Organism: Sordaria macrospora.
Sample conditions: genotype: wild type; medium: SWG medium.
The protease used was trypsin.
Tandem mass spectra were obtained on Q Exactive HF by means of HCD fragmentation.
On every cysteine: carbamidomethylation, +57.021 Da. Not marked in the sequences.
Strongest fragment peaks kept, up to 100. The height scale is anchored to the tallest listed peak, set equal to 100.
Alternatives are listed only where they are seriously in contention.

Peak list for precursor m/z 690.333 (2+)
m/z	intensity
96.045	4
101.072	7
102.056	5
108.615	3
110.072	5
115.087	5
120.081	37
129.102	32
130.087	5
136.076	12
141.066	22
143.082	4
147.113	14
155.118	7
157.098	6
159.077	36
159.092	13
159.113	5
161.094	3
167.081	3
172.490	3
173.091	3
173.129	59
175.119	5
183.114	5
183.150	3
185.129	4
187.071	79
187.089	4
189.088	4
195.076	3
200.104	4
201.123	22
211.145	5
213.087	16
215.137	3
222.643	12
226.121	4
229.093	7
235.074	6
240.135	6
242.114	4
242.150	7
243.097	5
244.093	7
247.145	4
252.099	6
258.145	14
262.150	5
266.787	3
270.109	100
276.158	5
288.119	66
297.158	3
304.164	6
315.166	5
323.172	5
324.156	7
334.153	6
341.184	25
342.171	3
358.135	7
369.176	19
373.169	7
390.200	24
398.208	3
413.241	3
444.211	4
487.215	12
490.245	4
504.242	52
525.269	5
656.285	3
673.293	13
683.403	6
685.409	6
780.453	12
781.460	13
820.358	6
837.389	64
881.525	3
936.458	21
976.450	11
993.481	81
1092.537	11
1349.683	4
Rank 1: GETVGVFWNNEK (high)
Modified residues: none; Monoisotopic mass: 1378.6517 Da; Bonds covered: 9 of 11; From protein: Eukaryotic translation initiation factor 3 subunit B (PRT1, A0A8S9A3D2); Residues: 176-187; Species: Sordaria macrospora; Measured neutral mass: 1378.651 Da
Assigned peaks: b3-H2O = 270.109 | y8 = 993.481 | b2 = 187.071 | b3 = 288.119 | y6 = 837.389 | internal-TV-CO = 173.129 | y4 = 504.242 | imm(F) = 120.081 | a2 = 159.077 | y1-H2O = 129.102 | y3 = 390.200 | internal-TV = 201.123 | y7 = 936.458 | b4-H2O = 369.176 | y2-H2O = 258.145 | y1 = 147.113 | imm(W) = 159.092 | y5-NH3 = 673.293 | y4-NH3 = 487.215 | y8-NH3 = 976.450 | y3-NH3 = 373.169 | internal-NNE = 358.135 | internal-NE = 244.093 | internal-NN = 229.093 | internal-FW = 334.153 | internal-GVF = 304.164 | internal-VG = 157.098 | y6-NH3 = 820.358 | b6-H2O = 525.269 | imm(E) = 102.056 | internal-TV-H2O = 183.114 | y1-NH3 = 130.087 | y2 = 276.158 | internal-VF = 247.145 | internal-GVFW = 490.245 | b5 = 444.211